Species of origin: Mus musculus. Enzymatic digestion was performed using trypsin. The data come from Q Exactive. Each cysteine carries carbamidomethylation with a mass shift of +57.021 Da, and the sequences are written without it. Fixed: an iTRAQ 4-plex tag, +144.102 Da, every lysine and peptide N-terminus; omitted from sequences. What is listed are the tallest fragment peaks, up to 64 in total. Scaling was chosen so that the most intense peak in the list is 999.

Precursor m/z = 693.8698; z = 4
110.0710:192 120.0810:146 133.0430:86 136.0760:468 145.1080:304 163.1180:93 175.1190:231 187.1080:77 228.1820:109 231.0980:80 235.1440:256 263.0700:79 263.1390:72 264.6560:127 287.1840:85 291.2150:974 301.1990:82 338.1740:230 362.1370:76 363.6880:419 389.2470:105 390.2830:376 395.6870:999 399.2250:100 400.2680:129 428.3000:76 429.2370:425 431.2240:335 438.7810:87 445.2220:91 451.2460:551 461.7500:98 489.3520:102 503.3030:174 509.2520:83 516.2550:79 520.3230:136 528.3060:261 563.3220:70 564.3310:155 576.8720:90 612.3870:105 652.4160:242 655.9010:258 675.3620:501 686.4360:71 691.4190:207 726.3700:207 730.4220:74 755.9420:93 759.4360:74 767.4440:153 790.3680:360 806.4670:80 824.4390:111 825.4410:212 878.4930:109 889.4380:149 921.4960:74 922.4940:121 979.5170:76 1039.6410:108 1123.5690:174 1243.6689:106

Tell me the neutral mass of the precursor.
Result 2771.450 Da; calc: (m/z − 1.00728) × 4.

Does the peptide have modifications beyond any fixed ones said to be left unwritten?
Yes. To report: oxidation on M4.

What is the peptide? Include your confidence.
FHVM[+15.9949]DVQGSTEASAIKDYVVK, 0.99

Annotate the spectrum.
y1 = 291.2150; y2 = 390.2830; y3 = 489.3520; y4 = 652.4160; y5 = 767.4440; y6 = 1039.6410; y6++ = 520.3230; y7++ = 576.8720; y8++ = 612.3870; y9++ = 655.9010; y10++ = 691.4190; y11++ = 755.9420; y12++ = 806.4670; y14++ = 878.4930; b2 = 429.2370; b3 = 528.3060; b3++ = 264.6560; b4++ = 338.1740; b5 = 790.3680; b5++ = 395.6870; b6 = 889.4380; b6++ = 445.2220; b7++ = 509.2520; b5-CH4SO = 726.3700; b6-CH4SO = 825.4410; internal TE = 231.0980; internal YV-CO = 235.1440; internal M[+15.9949]D = 263.0700; internal YV = 263.1390; internal VM[+15.9949]D = 362.1370; imm H = 110.0710; imm F = 120.0810; imm Y = 136.0760; tag ion = 145.1080

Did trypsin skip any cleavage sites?
Yes, 1; the enzyme did not cut after K16.

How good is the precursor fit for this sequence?
The m/z calculates to 693.8705, so the error is -1.0 ppm.